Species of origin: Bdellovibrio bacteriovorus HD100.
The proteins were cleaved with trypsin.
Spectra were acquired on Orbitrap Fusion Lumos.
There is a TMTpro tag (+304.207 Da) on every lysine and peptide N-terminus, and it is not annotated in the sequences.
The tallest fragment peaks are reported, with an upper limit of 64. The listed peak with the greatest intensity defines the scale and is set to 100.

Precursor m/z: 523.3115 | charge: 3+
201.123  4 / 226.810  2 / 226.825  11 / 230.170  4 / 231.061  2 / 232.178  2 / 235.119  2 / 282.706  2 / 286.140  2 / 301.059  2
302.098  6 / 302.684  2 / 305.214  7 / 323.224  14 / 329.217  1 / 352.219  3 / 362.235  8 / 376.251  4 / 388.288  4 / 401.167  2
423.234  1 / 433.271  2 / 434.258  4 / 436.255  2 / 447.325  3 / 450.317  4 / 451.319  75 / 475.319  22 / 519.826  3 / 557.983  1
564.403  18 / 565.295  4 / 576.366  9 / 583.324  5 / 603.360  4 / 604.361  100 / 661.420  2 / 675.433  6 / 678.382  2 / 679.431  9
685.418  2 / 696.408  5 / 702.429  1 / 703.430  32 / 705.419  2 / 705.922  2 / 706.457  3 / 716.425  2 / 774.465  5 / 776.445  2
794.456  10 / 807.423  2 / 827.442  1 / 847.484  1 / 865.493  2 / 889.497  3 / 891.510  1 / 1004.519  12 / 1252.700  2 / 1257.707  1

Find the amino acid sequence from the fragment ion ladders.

The precursor m/z of 523.3115 at charge 3+ translates to a neutral mass of 1566.913 Da.

With water plus a proton (19.018) as the starting point, the y ladder from the C-terminus reads:
y1 451.319: +432.301 = K(+304.21)
y2 564.403: +113.084 = L/I
y3 679.431: +115.028 = D
y4 794.456: +115.025 = D
y5 865.493: +71.037 = A
From the last y ion up to MH+: 702.43 = an unassigned stretch

b ions read from the N-terminal end; the starting point is a proton (1.007):
b1 362.235: +361.228 = G with the terminal +304.21
b2 475.319: +113.084 = L/I
b3 604.361: +129.042 = E
b4 703.430: +99.069 = V
b5 774.465: +71.035 = A
b6 889.497: +115.032 = D
b7 1004.519: +115.022 = D
Last b -> MH+ - H2O (whole peptide): 545.39 = perhaps K(+304.21) + L/I (order unknown)

For the matched peptide, GLEVADDLK, the calculated mass is 1566.911 Da. The masses do not tell L from I, so that choice is not read from the ladders.

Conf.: 0.99
Peak annotations: {"451.319": "y1 +K", "564.403": "y2 +L", "282.706": "y2^2", "679.431": "y3 +D", "794.456": "y4 +D", "865.493": "y5 +A", "362.235": "b1 +G", "475.319": "b2 +L", "604.361": "b3 +E", "703.430": "b4 +V", "774.465": "b5 +A", "889.497": "b6 +D", "1004.519": "b7 +D", "661.420": "y3-H2O", "776.445": "y4-H2O", "847.484": "y5-H2O", "685.418": "b4-H2O", "447.325": "a2", "576.366": "a3", "675.433": "a4", "231.061": "DD internal", "286.140": "VAD internal", "302.098": "ADD internal", "401.167": "VADD internal", "305.214": "cleaved tag"}